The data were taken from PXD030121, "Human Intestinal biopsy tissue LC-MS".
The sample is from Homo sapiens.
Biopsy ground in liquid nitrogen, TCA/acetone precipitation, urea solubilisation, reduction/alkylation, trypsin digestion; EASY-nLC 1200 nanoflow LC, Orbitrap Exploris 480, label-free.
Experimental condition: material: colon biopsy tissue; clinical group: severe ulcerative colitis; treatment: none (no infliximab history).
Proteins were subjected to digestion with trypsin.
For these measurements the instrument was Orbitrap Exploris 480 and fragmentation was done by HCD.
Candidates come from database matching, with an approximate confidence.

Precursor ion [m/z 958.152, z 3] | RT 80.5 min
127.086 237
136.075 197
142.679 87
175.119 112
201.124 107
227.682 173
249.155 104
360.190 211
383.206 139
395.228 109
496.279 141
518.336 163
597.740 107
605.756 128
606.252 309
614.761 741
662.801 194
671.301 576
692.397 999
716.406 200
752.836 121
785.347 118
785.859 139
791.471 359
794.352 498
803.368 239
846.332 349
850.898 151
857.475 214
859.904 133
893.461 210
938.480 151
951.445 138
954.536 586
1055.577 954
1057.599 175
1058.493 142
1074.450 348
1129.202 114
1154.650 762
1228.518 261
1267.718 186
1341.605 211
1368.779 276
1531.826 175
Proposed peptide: RNEDEDSPNK(carb)LYTLVTYVPVTTFK (more likely than not)
Explained peaks:
136.075,Imm-Y
201.124,internal VT
360.190,internal YVP
383.206,internal PNK(carb)
395.228,y3
496.279,y4
605.756,b10-H2O^2
606.252,b10-NH3^2
614.761,b10^2
662.801,b11-NH3^2
671.301,b11^2
692.397,y6
752.836,b12^2
791.471,y7
794.352,b13-H2O^2
803.368,b13^2
846.332,b7
850.898,b14-H2O^2
859.904,b14^2
951.445,b16-NH3^2
954.536,y8
1055.577,y9
1057.599,y18^2
1154.650,y10
1228.518,b10
1267.718,y11
1341.605,b11
1368.779,y12
1531.826,y13